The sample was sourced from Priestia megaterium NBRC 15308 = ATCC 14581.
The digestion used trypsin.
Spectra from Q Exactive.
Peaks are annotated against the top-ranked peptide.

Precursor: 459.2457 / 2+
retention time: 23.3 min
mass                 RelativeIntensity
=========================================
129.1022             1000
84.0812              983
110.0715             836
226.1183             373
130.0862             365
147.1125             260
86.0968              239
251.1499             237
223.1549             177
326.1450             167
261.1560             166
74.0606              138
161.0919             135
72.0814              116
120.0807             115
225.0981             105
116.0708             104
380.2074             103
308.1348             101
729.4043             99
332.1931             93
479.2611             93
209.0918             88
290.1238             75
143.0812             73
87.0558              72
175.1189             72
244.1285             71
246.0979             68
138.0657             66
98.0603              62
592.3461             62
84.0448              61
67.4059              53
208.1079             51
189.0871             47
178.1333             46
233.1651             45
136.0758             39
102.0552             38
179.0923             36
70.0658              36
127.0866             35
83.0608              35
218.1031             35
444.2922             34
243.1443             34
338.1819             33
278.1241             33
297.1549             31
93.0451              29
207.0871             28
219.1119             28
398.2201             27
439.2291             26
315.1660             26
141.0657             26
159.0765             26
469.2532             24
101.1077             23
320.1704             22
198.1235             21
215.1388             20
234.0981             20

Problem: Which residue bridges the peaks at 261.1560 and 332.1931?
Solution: The residue matching the gap of 71.0371 is alanine (A), residue mass 71.0371.

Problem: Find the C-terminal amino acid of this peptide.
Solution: Lysine (K)

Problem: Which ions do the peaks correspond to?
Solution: 147.1125 is y1 +K | 261.1560 is y2 +N | 332.1931 is y3 +A | 479.2611 is y4 +F | 251.1499 is b2 +HL | 338.1819 is b3 +S | 439.2291 is b4 +T | 129.1022 is y1-H2O | 130.0862 is y1-NH3 | 243.1443 is y2-H2O | 244.1285 is y2-NH3 | 315.1660 is y3-NH3 | 320.1704 is b3-H2O | 223.1549 is a2 | 74.0606 is immonium T | 84.0812 is immonium K-NH3 | 86.0968 is immonium L/I | 87.0558 is immonium N | 101.1077 is immonium K | 110.0715 is immonium H | 120.0807 is immonium F

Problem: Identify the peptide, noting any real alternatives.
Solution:
1) HLSTFANK - very high

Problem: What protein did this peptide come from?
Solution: LysR family transcriptional regulator (HFZ78_14305, A0A6H1P2D5), residues 282 to 289.

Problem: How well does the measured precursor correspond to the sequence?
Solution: The computed m/z is 459.2456; the error is therefore +0.2 ppm.

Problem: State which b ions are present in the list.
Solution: b2, b3 and b4.